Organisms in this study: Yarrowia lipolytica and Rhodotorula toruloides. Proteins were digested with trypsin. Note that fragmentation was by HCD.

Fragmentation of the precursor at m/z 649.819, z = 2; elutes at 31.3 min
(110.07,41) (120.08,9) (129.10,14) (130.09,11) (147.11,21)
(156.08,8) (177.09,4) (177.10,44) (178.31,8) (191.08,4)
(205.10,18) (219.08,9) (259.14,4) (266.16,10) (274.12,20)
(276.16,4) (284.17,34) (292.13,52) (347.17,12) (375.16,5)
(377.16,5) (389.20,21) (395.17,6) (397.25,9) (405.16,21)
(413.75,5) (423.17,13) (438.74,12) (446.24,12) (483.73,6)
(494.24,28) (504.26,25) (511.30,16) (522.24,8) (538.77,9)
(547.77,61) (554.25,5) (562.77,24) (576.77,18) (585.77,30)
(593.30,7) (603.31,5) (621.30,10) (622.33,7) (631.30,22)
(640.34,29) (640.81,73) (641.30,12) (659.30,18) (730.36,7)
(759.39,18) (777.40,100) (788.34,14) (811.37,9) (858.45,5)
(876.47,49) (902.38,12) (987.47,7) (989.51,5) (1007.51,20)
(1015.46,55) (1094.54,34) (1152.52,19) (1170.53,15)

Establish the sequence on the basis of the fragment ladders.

Converting the precursor at m/z 649.819 (2+) to neutral mass gives 1297.623 Da.

y series (read from the C-terminus; start 19.018, water plus a proton):
y1 147.11: +128.09 = K
y2 284.17: +137.06 = H
y3 397.25: +113.08 = L/I
y4 511.30: +114.05 = N
y5 640.34: +129.04 = E
y6 777.40: +137.06 = H
y7 876.47: +99.07 = V
y8 1007.51: +131.04 = M
y9 1094.54: +87.03 = S
Step from the final y ion to the whole peptide (MH+): 204.09 = a mass that would fit F + G

b ions: N-terminus first, starting mass one proton (1.007):
b2 205.10: +204.09 = a mass that would fit F + G
b3 292.13: +87.03 = S
b4 423.17: +131.04 = M
b5 522.24: +99.07 = V
b6 659.30: +137.06 = H
b7 788.34: +129.04 = E
b8 902.38: +114.04 = N
b9 1015.46: +113.08 = L/I
b10 1152.52: +137.06 = H
From the final b ion to the whole peptide (MH+ minus water): 128.10 = K

That gives [204.09]SMVHENLHK; these steps do not settle the rest. Leu and Ile weigh the same, so both are written L.

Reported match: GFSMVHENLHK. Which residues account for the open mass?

204.09 = GF (calculated 204.090)
The whole peptide comes to 1297.624 Da, against 1297.623 measured.

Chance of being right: 0.99
Peak annotations:
* 110.07 = Imm-H
* 120.08 = Imm-F
* 129.10 = y1-H2O
* 130.09 = y1-NH3
* 147.11 = y1
* 177.10 = a2
* 191.08 = int SM-CO
* 205.10 = b2
* 219.08 = int SM
* 266.16 = y2-H2O
* 274.12 = b3-H2O
* 284.17 = y2
* 292.13 = b3
* 389.20 = y6(2+)
* 395.17 = a4
* 397.25 = y3
* 405.16 = b4-H2O
* 423.17 = b4
* 438.74 = y7(2+)
* 494.24 = a5
* 504.26 = y8(2+)
* 511.30 = y4
* 522.24 = b5
* 538.77 = y9-H2O(2+)
* 547.77 = y9(2+)
* 576.77 = b10(2+)
* 621.30 = y10(2+)
* 622.33 = y5-H2O
* 631.30 = a6
* 640.34 = y5
* 640.81 = p-H2O(2+)
* 641.30 = p-NH3(2+)
* 659.30 = b6
* 759.39 = y6-H2O
* 777.40 = y6
* 788.34 = b7
* 858.45 = y7-H2O
* 876.47 = y7
* 902.38 = b8
* 987.47 = a9
* 1007.51 = y8
* 1015.46 = b9
* 1094.54 = y9
* 1152.52 = b10